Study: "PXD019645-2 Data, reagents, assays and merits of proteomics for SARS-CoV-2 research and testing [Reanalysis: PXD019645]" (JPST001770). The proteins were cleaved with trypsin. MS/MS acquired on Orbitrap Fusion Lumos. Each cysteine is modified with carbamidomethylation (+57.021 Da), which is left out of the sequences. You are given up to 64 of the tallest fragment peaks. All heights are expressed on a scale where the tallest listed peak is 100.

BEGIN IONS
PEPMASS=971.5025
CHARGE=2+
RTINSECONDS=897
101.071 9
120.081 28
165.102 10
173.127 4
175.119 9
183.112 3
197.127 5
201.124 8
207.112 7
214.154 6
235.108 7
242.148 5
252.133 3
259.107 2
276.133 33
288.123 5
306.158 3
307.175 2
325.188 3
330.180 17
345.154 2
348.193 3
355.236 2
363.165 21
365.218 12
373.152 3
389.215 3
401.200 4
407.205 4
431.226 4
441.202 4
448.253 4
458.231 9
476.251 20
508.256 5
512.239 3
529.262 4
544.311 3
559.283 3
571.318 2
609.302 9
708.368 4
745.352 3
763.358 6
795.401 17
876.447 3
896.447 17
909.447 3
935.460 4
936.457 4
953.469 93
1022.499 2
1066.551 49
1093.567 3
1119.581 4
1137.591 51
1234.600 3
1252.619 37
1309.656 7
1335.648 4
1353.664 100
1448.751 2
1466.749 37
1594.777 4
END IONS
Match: ISFQITDALGTSVTTTMR - 99%
PTMs: none
Monoisotopic mass: 1940.9877 Da
Error: +1.4 ppm
Bond coverage: 16 of 17
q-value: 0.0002
Assignments: 175.119: y1 | 306.158: y2 | 407.205: y3 | 508.256: y4 | 609.302: y5 | 708.368: y6 | 795.401: y7 | 896.447: y8 | 953.469: y9 | 1066.551: y10 | 1137.591: y11 | 1252.619: y12 | 1353.664: y13 | 1466.749: y14 | 201.124: b2 | 348.193: b3 | 476.251: b4 | 876.447: b8 | 935.460: y9-18 | 1119.581: y11-18 | 1234.600: y12-18 | 1335.648: y13-18 | 1448.751: y14-18 | 183.112: b2-18 | 330.180: b3-18 | 571.318: b5-18 | 173.127: a2 | 448.253: a4 | 207.112: int SF-28 | 214.154: int QI-28 | 235.108: int SF | 242.148: int QI | 276.133: int FQ | 345.154: int SFQ-18 | 363.165: int SFQ | 389.215: int FQI | 401.200: int ITDA | 101.071: Imm-Q | 120.081: Imm-F | 936.457: y9-18 M+1